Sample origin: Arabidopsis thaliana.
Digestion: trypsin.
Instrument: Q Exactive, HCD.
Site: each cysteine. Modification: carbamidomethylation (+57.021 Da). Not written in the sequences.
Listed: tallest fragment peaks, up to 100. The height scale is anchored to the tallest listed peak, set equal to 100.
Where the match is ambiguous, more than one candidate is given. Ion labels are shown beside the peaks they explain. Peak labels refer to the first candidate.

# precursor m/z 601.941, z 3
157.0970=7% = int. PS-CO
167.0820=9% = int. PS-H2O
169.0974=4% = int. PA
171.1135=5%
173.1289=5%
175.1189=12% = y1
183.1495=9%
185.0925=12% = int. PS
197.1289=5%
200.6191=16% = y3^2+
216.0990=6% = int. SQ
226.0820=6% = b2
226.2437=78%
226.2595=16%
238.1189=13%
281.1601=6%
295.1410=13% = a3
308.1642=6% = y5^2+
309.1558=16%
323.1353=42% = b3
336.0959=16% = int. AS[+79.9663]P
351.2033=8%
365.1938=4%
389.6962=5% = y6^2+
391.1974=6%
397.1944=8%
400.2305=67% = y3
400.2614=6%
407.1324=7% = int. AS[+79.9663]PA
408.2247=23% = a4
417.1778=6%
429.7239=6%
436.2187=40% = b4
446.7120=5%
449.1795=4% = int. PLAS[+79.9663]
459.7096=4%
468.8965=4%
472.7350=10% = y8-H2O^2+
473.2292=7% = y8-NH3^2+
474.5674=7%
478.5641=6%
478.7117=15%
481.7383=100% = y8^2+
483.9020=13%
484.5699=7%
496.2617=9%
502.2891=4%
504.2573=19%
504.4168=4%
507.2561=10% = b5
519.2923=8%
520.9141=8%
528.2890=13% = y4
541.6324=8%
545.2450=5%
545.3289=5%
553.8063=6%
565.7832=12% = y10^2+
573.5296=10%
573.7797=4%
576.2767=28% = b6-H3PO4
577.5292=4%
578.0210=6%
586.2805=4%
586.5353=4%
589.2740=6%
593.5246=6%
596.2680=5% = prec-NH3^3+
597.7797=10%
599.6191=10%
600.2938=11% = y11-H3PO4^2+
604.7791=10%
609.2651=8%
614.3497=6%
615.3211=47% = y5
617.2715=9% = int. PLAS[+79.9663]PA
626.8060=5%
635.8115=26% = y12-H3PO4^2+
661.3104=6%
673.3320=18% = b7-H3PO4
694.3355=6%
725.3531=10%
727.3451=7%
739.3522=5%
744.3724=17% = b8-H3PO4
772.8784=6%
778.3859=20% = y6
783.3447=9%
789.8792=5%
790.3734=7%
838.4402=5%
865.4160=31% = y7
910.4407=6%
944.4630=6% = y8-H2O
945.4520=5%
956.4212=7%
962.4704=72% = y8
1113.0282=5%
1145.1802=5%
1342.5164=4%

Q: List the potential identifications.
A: [-17.0265]-QNPLAS[+79.9663]PAPSYSQPQR (prob. 99%)

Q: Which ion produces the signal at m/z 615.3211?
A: The peak at m/z 615.3211 comes from y5, that is, the last 5 residues (SQPQR), charge 1+.

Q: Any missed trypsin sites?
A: The peptide contains none.